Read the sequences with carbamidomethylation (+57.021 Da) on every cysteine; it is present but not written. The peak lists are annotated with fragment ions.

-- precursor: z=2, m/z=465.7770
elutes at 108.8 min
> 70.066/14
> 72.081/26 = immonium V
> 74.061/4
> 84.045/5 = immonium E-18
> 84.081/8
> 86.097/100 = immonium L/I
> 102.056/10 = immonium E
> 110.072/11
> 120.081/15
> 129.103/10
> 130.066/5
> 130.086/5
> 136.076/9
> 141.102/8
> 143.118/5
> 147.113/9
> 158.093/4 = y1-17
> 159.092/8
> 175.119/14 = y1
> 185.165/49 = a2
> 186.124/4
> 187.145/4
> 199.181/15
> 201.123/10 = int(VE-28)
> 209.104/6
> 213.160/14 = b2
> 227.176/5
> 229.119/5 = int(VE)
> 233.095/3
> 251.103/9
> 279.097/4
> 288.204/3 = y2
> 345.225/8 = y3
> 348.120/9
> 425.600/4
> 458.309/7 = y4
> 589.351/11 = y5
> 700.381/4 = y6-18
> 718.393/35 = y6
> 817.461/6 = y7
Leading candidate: LVEMLGLR, 99%
Formula: C41H75N11O11S | Monoisotopic mass: 929.5368 Da | Explained intensity: 64% | Backbone bonds with an ion: 7 of 7 | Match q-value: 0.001 | Source protein: Beta-catenin-like protein 1 N-terminal domain-containing protein (ctnb-1, P91401) | Species: Caenorhabditis elegans | Precursor neutral mass: 929.539 Da

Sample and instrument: Organisms in this study: Caenorhabditis elegans and Homo sapiens. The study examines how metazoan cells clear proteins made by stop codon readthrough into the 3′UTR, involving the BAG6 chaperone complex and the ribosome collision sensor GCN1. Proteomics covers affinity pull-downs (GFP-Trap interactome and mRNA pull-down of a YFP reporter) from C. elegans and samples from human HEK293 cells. enzyme=trypsin. Acquired on Q Exactive HF with HCD.